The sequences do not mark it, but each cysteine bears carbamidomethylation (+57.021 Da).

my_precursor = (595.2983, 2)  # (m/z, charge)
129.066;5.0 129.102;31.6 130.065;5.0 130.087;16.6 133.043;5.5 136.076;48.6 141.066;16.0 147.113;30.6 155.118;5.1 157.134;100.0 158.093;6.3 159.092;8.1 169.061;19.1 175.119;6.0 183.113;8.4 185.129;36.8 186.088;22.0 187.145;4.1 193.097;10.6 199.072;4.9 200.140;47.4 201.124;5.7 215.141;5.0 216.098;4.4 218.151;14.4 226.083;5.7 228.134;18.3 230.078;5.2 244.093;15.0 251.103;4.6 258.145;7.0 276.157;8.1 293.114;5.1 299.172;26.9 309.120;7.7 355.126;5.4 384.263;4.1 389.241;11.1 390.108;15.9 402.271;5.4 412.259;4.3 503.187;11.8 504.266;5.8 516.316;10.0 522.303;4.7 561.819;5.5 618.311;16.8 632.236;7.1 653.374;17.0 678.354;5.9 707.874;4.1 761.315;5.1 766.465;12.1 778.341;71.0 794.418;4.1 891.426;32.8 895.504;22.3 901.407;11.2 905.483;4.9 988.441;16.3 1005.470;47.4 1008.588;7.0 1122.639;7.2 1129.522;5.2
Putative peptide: ALNICNDLEK
Conf.: 99%
PTMs: only the fixed ones | Order taken from the database: A1-L2
Marked peaks: y(1)+ (147.113) | y(2)+ (276.157) | y(3)+ (389.241) | y(4)+ (504.266) | y(5)+ (618.311) | y(6)+ (778.341) | y(7)+ (891.426) | y(8)+ (1005.470) | b(2)+ (185.129) | b(3)+ (299.172) | b(4)+ (412.259) | y(1)-H2O+ (129.102) | y(1)-NH3+ (130.087) | y(2)-H2O+ (258.145) | y(6)-NH3+ (761.315) | y(8)-NH3+ (988.441) | a(2)+ (157.134) | a(4)+ (384.263) | internal-LN-CO (200.140) | internal-LN (228.134) | internal-ND (230.078) | internal-CND (390.108) | immonium C(cam) (133.043)
Likely interfering peptide: ANEGYENIELHNALAK (3+), giving b(2)+ (186.088) | y(2)+ (218.151) | y(4)+ (402.271) | y(5)+ (516.316) | y(6)+ (653.374) | y(8)+ (895.504) | y(9)+ (1008.588)

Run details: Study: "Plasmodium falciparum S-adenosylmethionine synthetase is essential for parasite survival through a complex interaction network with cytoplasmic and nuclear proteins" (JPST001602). Conditions of this sample: organism: Plasmodium falciparum; strain: NF54; extract: streptavidin pull-down of biotinylated proteins; method: nanoLC-MS/MS Orbitrap Exploris 480 DDA positive mode. Cleaved with trypsin. The fragmentation method was HCD.